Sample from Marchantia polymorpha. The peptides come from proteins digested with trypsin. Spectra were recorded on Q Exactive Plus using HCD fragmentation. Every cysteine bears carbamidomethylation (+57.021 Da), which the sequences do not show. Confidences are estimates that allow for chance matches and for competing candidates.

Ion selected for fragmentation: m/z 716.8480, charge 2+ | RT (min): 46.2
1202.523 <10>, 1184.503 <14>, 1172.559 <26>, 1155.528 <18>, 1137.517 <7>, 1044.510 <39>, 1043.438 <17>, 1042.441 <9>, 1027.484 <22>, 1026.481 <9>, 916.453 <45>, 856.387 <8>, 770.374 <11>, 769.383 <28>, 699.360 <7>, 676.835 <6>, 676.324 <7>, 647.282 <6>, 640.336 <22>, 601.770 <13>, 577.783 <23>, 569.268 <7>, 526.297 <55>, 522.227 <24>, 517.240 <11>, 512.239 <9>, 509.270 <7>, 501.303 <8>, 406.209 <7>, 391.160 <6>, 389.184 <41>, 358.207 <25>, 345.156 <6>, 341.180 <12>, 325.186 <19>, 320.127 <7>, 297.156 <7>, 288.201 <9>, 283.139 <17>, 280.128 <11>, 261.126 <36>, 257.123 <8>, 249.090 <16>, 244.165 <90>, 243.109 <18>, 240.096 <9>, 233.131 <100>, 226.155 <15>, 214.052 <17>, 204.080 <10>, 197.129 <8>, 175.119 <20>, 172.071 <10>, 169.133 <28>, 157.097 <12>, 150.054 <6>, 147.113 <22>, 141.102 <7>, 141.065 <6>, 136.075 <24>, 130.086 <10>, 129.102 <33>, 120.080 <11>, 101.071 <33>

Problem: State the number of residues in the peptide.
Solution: 12 residues long.

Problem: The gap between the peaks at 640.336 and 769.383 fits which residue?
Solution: The spacing comes out at 129.047. That corresponds to glutamate (E), residue mass 129.043.

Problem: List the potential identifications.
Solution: M(ox)LQQFENPANPK
Conf.: confident

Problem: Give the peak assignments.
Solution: {"101.07": "immonium Q", "120.08": "immonium F", "129.10": "y1-H2O", "130.09": "y1-NH3", "147.11": "y1", "197.13": "b2-CH4SO", "226.16": "y2-H2O", "233.13": "a2", "244.17": "y2", "257.12": "internal-QQ", "261.13": "b2", "283.14": "internal-NPA", "325.19": "b3-CH4SO", "341.18": "y3-NH3", "358.21": "y3", "389.18": "b3", "391.16": "internal-FEN", "509.27": "y5-NH3", "517.24": "b4", "526.30": "y5", "577.78": "y10-H2O++", "640.34": "y6", "647.28": "b5-NH3", "769.38": "y7", "916.45": "y8", "1027.48": "y9-NH3", "1044.51": "y9", "1155.53": "y10-NH3", "1172.56": "y10"}

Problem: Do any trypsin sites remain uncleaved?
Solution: Count: 0.

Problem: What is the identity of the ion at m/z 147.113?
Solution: m/z 147.113 is y1: the last residue (K), charge 1+.

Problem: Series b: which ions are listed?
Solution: b2, b3 and b4.